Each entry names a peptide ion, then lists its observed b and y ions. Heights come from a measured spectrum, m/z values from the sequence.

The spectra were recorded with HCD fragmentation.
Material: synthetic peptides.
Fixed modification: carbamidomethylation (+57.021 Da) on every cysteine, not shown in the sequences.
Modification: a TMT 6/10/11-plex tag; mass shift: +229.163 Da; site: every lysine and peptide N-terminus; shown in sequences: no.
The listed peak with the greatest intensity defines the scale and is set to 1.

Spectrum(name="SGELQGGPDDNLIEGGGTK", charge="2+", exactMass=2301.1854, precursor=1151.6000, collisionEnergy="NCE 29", mz=np.array([648.39,744.41,1117.64,1185.56,777.43,503.27,1070.53,1232.67,616.35,1558.79,858.45,376.28,890.51,801.43,1525.77,1654.81,1412.69,1444.75,534.34,591.37,1501.77,1299.60,317.20,1003.60,477.32,1799.93,374.22,1686.85,1711.83,900.47,1347.70,1926.92,1986.00,955.50,993.50,1825.88,843.93]), intensity=np.array([1.000,0.820,0.790,0.790,0.750,0.610,0.570,0.480,0.450,0.430,0.400,0.360,0.340,0.330,0.270,0.260,0.240,0.230,0.210,0.210,0.190,0.180,0.170,0.150,0.140,0.090,0.080,0.080,0.050,0.040,0.040,0.040,0.040,0.020,0.020,0.020,0.010]), ann=["y5","b5","y9","b10","y6","b3","b9","y10","b4","y14","b7","y1","y7","b6","b13","b14","b12","y12","y3","y4","y13","b11","b1","y8","y2","y16","b2","y15","b15","y16++","y11","b18","y18","b8","y18++","b17","y15++"])

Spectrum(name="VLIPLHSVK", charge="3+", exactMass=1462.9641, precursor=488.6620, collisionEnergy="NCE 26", mz=np.array([562.38,765.54,350.22,555.41,451.80,495.32,475.34,376.28,699.44,455.29,442.32,652.46,812.52,329.24,544.86,909.57,511.83,568.37]), intensity=np.array([1.000,0.830,0.690,0.510,0.450,0.320,0.310,0.230,0.200,0.120,0.090,0.050,0.040,0.030,0.020,0.020,0.010,0.010]), ann=["y3","b5","y4++","b3","b6++","b7++","y2","y1","y4","y6++","b2","b4","y5","b1","b8++","y6","y7++","y8++"])

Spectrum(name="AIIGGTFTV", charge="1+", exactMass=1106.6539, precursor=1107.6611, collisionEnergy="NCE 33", mz=np.array([414.29,527.38,301.21,742.47,584.40,641.42,889.53,990.58,219.13,694.38]), intensity=np.array([1.000,0.610,0.520,0.280,0.260,0.220,0.160,0.110,0.020,0.020]), ann=["b2","b3","b1","b6","b4","b5","b7","b8","y2","y7"])

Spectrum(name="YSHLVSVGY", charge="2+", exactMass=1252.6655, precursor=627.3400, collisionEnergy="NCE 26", mz=np.array([458.76,365.71,415.24,536.80,829.48,617.32,730.41,239.10,508.29,182.08,916.51,338.17,425.20,393.23]), intensity=np.array([1.000,0.654,0.628,0.577,0.539,0.449,0.359,0.192,0.141,0.128,0.128,0.115,0.090,0.051]), ann=["b6++","b4++","b5++","b8++","b5","b3","b4","y2","b7++","y1","b6","y3","y4","b1"])

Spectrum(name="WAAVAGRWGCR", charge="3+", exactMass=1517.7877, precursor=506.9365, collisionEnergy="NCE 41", mz=np.array([558.32,487.29,578.25,175.12,657.39,416.25,392.17,552.28,728.43,516.76,785.45]), intensity=np.array([1.000,0.740,0.390,0.380,0.310,0.270,0.260,0.150,0.070,0.060,0.060]), ann=["b3","b2","y4","y1","b4","b1","y3","y10++","b5","y9++","b6"])

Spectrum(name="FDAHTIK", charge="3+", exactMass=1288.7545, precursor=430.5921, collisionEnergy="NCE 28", mz=np.array([489.36,376.28,492.27,350.68,563.30,590.41,401.21,399.76,364.24,700.36,245.18,295.71,377.24,457.27]), intensity=np.array([1.000,0.990,0.810,0.590,0.590,0.590,0.440,0.320,0.100,0.060,0.030,0.020,0.020,0.020]), ann=["y2","y1","b2","b4++","b3","y3","b5++","y5++","y4++","b4","y2++","y3++","b1","y6++"])